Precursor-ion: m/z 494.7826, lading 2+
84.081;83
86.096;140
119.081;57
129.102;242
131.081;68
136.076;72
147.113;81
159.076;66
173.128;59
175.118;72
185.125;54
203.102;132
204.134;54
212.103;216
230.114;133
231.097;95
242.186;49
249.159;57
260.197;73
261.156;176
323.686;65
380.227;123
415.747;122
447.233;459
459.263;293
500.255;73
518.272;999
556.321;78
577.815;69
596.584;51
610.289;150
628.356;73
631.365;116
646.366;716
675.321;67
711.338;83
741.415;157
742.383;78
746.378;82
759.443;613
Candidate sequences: {"ASALKAWGGK": 0.99}
Formula: C45H73N13O12 | Peptide ends: one end was not made by the enzyme | Residues whose order the peaks leave open: none
Identified fragments:
| m/z | ion |
|---|---|
| 84.081 | imm. K-NH3 |
| 86.096 | imm. L/I |
| 129.102 | y1-H2O |
| 131.081 | a2 |
| 147.113 | y1 |
| 159.076 | b2 |
| 204.134 | y2 |
| 212.103 | b3-H2O |
| 230.114 | b3 |
| 242.186 | int. LK |
| 261.156 | y3 |
| 323.686 | y6++ |
| 380.227 | y7++ |
| 415.747 | y8++ |
| 447.233 | y4 |
| 459.263 | y9++ |
| 518.272 | y5 |
| 646.366 | y6 |
| 759.443 | y7 |

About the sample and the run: Sample from Mus musculus. The peptides result from digestion with trypsin. Run on Q Exactive.